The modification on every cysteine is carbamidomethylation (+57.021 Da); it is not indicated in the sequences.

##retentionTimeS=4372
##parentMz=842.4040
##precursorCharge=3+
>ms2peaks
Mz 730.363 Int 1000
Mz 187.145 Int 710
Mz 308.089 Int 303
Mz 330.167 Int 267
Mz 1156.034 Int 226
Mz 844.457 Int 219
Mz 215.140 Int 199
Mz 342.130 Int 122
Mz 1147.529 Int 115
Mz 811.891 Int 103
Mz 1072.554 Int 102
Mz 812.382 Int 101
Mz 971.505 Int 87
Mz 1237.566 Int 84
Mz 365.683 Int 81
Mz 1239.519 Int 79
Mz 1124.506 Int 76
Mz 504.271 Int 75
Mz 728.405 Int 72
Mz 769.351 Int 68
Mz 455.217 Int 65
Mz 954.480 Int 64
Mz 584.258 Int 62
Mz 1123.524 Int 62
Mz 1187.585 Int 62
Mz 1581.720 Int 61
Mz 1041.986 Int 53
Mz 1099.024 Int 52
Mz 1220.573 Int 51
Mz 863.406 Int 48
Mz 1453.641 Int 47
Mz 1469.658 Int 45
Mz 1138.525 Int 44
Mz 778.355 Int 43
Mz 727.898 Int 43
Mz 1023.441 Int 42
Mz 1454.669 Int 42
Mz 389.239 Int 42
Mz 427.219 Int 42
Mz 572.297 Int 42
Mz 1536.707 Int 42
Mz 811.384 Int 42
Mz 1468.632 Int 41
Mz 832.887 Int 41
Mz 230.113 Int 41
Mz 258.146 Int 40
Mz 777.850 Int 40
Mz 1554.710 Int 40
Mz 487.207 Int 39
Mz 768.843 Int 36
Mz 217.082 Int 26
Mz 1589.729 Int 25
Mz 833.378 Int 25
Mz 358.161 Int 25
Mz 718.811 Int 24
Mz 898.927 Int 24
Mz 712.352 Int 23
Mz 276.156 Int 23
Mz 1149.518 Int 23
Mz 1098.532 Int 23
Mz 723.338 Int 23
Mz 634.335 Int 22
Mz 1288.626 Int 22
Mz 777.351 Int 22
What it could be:
#1 TLDLEEVHDANTDTQLPEDLEK [0.50]
#2 TLDLEEVHDANTDTQLPEDIEK [0.50]
Fragment assignments under the best match:
ion	m/z
y2	276.156
y3	389.239
y4	504.271
y6	730.363
y6²⁺	365.683
y8	971.505
y9	1072.554
y10	1187.585
y11	1288.626
y15²⁺	863.406
y18²⁺	1041.986
y19²⁺	1098.532
y20²⁺	1156.034
b2	215.140
b3	330.167
b5	572.297
b10	1123.524
b11	1237.566
b13	1453.641
b14	1554.710
b14²⁺	777.850
y2-H2O	258.146
y6-H2O	712.352
y8-NH3	954.480
y20-NH3²⁺	1147.529
b13-NH3²⁺	718.811
b14-H2O	1536.707
b14-H2O²⁺	768.843
b14-NH3²⁺	769.351
b15-H2O²⁺	832.887
b15-NH3²⁺	833.378
a2	187.145
internal TD	217.082
internal TQ	230.113
internal PED	342.130
internal DLE	358.161
internal LPED	455.217
internal DLEE	487.207
internal PEDLE	584.258
b14²⁺ M+1	778.355

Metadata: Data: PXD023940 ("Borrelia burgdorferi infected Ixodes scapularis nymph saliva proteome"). Conditions of this sample: organism: Ixodes scapularis; material: saliva. Enzyme used for proteolysis: trypsin. MS instrument: Q Exactive.